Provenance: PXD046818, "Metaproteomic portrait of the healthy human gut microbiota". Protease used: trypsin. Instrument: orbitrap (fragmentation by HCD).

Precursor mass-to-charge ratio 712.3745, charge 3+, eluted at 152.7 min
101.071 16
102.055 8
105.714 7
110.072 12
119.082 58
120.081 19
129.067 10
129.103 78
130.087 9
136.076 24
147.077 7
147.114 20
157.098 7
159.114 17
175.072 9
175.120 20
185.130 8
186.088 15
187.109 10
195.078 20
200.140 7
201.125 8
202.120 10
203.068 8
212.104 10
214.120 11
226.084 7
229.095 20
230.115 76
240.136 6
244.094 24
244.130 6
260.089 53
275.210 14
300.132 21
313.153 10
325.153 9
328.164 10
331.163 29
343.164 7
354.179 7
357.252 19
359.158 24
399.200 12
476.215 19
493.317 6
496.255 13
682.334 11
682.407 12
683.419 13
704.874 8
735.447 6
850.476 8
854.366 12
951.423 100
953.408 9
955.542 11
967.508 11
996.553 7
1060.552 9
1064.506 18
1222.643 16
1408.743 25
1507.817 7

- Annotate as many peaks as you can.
  101.071 is imm Q; 102.055 is imm E; 120.081 is imm F; 129.103 is y1-H2O; 130.087 is y1-NH3; 147.114 is y1; 202.120 is a2; 212.104 is b2-H2O; 230.115 is b2; 275.210 is y2; 300.132 is internal NNA; 328.164 is internal VNN; 399.200 is internal VNNA; 493.317 is y4; 704.874 is y12++; 735.447 is y6; 850.476 is y7; 1222.643 is y10; 1408.743 is y12; 1507.817 is y13

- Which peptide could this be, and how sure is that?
  TQVNNAVSVDEKDIEAFKK
Probability correct: 0.99

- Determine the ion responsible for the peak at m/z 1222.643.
  Ion: y10. m/z: 1222.643. Corresponds to the last 10 residues (DEKDIEAFKK), charge 1+.

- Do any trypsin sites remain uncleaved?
  2, located after K12 and K18.